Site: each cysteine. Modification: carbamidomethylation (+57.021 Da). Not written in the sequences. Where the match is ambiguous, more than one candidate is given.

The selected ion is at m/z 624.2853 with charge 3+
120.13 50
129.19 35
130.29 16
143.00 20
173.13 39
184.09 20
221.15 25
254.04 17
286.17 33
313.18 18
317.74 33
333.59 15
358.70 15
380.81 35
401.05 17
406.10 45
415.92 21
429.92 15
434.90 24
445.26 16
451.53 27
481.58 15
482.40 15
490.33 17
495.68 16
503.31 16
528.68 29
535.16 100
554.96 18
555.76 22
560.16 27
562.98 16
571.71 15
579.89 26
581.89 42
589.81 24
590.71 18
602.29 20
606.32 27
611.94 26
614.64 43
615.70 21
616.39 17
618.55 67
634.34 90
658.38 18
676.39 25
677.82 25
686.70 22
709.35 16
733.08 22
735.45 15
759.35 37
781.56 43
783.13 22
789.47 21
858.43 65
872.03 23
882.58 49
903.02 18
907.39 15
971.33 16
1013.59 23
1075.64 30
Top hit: GASDDKGQVMTFVEACR
Posterior probability: 99%
Chemical formula: C76H123N23O28S2; Calculated mass: 1869.8349 Da; Precursor mass error: -0.5 ppm; Intensity explained: 44%; Bond coverage: 9 of 16; Order taken from the database: S3-Q8, A15-R17
Ion assignments:
120.13 50 F immonium
129.19 35 b2
130.29 16 ?
143.00 20 ?
173.13 39 ?
184.09 20 ?
221.15 25 ?
254.04 17 ?
286.17 33 ?
313.18 18 b4-18
317.74 33 y5^2+
333.59 15 ?
358.70 15 ?
380.81 35 ?
401.05 17 ?
406.10 45 y3
415.92 21 ?
429.92 15 b9^2+
434.90 24 ?
445.26 16 ?
451.53 27 ?
481.58 15 ?
482.40 15 ?
490.33 17 ?
495.68 16 b10^2+
503.31 16 ?
528.68 29 ?
535.16 100 y4
554.96 18 ?
555.76 22 ?
560.16 27 ?
562.98 16 ?
571.71 15 ?
579.89 26 ?
581.89 42 y15^3+
589.81 24 ?
590.71 18 ?
602.29 20 ?
606.32 27 ?
611.94 26 ?
614.64 43 ?
615.70 21 ?
616.39 17 y5-18
618.55 67 p-18^3+
634.34 90 y5
658.38 18 ?
676.39 25 ?
677.82 25 ?
686.70 22 ?
709.35 16 ?
733.08 22 ?
735.45 15 ?
759.35 37 b8
781.56 43 y6
783.13 22 ?
789.47 21 ?
858.43 65 b9
872.03 23 y15^2+
882.58 49 y7
903.02 18 ?
907.39 15 y16^2+
971.33 16 ?
1013.59 23 y8
1075.64 30 ?

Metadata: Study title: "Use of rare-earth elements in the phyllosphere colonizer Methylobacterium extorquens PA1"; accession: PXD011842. The analysed material came from Methylorubrum extorquens PA1. Sample details: strain: PA1; material: bacterial cells; setting: in planta (Arabidopsis thaliana phyllosphere). Protease for the digest: trypsin. The measurements used Orbitrap Fusion as the mass spectrometer and HCD for fragmentation. Fragments were measured at unit resolution, so match them within 0.5 m/z.